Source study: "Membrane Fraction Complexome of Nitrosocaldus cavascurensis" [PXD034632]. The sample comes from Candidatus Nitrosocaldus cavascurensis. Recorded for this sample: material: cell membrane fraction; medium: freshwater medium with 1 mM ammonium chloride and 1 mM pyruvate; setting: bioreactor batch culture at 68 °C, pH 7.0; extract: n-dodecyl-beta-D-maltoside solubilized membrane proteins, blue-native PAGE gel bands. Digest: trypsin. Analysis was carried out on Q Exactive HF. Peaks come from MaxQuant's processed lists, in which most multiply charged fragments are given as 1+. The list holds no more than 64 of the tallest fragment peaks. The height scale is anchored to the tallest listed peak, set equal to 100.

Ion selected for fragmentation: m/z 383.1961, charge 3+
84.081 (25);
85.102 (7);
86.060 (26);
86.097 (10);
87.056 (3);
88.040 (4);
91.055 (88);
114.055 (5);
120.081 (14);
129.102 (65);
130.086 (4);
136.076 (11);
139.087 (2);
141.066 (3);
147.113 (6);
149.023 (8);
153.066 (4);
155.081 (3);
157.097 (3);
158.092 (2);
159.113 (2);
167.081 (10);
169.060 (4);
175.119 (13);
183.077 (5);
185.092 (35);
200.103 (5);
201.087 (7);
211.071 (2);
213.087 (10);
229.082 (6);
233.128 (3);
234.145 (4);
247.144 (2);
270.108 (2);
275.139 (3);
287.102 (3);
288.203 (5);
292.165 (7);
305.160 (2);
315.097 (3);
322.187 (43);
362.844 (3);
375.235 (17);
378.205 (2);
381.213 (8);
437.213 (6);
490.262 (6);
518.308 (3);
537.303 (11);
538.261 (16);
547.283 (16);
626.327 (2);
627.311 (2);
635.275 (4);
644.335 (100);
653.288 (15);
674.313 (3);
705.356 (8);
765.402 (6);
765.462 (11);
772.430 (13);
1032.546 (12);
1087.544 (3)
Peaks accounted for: {"175.119": "y(1)+ +R", "288.203": "y(2)+ +I", "375.235": "y(3)+ +S", "490.262": "y(4)+ +D", "547.283": "y(5)+ +G", "644.335": "y(6)+ +P", "772.430": "y(7)+ +K", "213.087": "b(2)+ +[+26.0157]-DA", "158.092": "y(1)-NH3+", "626.327": "y(6)-H2O+", "627.311": "y(6)-NH3+", "378.205": "y(7)-NH3++", "114.055": "a(1)+", "185.092": "a(2)+", "270.108": "PGD internal", "84.081": "immonium K-NH3", "86.097": "immonium L/I", "88.040": "immonium D", "136.076": "immonium Y"}
Sequences that fit:
1. [+26.0157]-DAYKPGDSIR - 0.80